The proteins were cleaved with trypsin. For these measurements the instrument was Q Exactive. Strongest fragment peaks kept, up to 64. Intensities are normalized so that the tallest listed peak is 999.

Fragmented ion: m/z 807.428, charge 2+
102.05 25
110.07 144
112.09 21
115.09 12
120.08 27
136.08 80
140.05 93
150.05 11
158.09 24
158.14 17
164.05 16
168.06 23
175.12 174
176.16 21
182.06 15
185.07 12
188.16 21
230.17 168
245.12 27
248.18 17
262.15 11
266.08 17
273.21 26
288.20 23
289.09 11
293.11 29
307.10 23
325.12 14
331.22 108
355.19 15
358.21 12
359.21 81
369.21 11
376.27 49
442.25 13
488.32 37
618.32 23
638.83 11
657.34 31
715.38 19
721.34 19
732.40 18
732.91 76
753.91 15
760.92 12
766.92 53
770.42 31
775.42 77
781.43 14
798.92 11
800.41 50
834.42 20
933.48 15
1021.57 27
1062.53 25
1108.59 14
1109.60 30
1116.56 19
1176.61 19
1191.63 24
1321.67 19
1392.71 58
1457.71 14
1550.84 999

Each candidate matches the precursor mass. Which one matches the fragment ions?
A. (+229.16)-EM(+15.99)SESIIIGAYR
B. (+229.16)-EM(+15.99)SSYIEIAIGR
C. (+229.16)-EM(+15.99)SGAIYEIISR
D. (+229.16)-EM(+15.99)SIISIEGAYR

Answer: C
Per candidate, the matched b and y ions number 4 for A, 4 for B, 8 for C and 4 for D.

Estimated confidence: 99%
Ions assigned:
| m/z | ion |
|---|---|
| 175.12 | y1 |
| 262.15 | y2 |
| 488.32 | y4 |
| 1021.57 | y9 |
| 1108.59 | y10 |
| 359.21 | b1 |
| 721.34 | b5 |
| 834.42 | b6 |
| 158.09 | y1-NH3 |
| 245.12 | y2-NH3 |
| 358.21 | y3-NH3 |
| 1191.63 | y11-CH4SO |
| 442.25 | b2-CH4SO |
| 657.34 | b5-CH4SO |
| 770.42 | b6-CH4SO |
| 933.48 | b7-CH4SO |
| 1062.53 | b8-CH4SO |
| 331.22 | a1 |
| 775.42 | precursor-CH4SO++ |
| 102.05 | imm(E) |
| 112.09 | imm(R-NH3) |
| 136.08 | imm(Y) |
| 230.17 | whole tag |